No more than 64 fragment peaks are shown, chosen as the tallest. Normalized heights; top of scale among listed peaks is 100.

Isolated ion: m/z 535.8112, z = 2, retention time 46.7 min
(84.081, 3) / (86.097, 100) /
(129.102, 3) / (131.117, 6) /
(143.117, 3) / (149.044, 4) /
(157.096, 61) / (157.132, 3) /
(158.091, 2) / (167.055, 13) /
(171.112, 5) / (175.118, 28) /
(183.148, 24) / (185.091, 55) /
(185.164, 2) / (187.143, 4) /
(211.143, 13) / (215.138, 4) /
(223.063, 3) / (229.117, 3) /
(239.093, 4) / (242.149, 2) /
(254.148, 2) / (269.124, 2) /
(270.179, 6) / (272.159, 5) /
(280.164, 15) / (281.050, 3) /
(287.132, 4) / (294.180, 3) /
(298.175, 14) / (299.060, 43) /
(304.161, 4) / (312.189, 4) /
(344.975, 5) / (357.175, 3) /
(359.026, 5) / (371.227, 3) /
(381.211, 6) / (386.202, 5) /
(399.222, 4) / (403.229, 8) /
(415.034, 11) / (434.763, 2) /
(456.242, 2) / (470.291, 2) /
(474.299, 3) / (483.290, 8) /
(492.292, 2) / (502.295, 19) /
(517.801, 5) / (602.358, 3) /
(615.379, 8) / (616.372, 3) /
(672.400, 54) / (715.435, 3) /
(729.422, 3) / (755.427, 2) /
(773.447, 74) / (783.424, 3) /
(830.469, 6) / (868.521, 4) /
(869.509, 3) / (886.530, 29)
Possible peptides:
1. SPLTGIVVER - almost certain
Monoisotopic mass: 1069.6132 Da
Mass error: -5.0 ppm
Explained intensity: 80%
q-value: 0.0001
Protein's organism: Nitrospira moscoviensis
Neutral mass: 1069.608 Da
Residues the ladder does not order: none
Peak assignments:
imm. L/I	86.097
int GI-CO	143.117
a2	157.096
y1-NH3	158.091
int GI	171.112
y1	175.118
int PL-CO	183.148
b2	185.091
int LT-CO	187.143
int PL	211.143
int LT	215.138
int VE	229.117
int LTG-H2O	254.148
a3	270.179
int LTG	272.159
b3-H2O	280.164
y2-NH3	287.132
int PLT-H2O	294.180
b3	298.175
y2	304.161
int PLT	312.189
a4	371.227
b4-H2O	381.211
y3-NH3	386.202
b4	399.222
y3	403.229
y8-H2O 2+	434.763
b5	456.242
y9-H2O 2+	483.290
y9 2+	492.292
y4	502.295
y5	615.379
y6	672.400
y7	773.447
y8-H2O	868.521
y8-NH3	869.509
y8	886.530

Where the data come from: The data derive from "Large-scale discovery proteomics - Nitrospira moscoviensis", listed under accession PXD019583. Sample organism: Nitrospira moscoviensis. Sample details: run type: fraction series; strain: M-1; genome: NZ_CP011801.1; material: cells; medium: NOB mineral salts medium with nitrite; setting: membrane bioreactor, steady state; extract: soluble protein fraction, high pH reversed-phase fractionated; fraction: high pH fraction 4. The digest was prepared with trypsin. Instrument of acquisition: Q Exactive.